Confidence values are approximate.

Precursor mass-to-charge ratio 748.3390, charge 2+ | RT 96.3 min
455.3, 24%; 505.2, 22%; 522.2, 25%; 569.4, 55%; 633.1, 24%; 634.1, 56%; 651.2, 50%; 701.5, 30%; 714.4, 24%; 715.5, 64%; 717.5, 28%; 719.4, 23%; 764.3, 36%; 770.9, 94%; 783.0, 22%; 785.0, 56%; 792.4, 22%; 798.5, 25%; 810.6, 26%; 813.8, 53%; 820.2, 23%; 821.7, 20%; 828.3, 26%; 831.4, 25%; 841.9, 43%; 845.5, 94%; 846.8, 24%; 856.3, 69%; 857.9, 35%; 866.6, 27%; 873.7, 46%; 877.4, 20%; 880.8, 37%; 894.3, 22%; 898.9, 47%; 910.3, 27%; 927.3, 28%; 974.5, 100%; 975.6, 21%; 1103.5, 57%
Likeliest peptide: DNYEEIYNSLVH (99%)
Calculated monoisotopic mass: 1494.6627 Da
Share of listed intensity explained: 41%
Bonds covered: 6 of 11
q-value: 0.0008
Protein match: Ubiquitin carboxyl-terminal hydrolase 15 (ubp15, Q9UTT1)
Position in protein: 30-41
Organism: Schizosaccharomyces pombe
Neutral mass: 1494.663 Da
Explained peaks:
974.5  y8
845.5  y7
1103.5  y9
634.1  y10^2 or b5-NH3
569.4  y5
651.2  b5
764.3  b6
927.3  b7
910.3  b7-NH3
522.2  b4
714.4  y6-H2O
633.1  b5-H2O
455.3  y4
505.2  b4-NH3
975.6  y8 isotope

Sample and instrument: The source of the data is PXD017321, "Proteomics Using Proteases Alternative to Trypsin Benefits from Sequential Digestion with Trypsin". The analysed material came from Schizosaccharomyces pombe OY26. Sample details: strain: oy26; material: whole cell lysate; extract: in-gel digest with AspN. The proteins underwent Asp-N digestion. Acquisition: CID on LTQ Orbitrap Elite. Fragment tolerance: 0.5 m/z.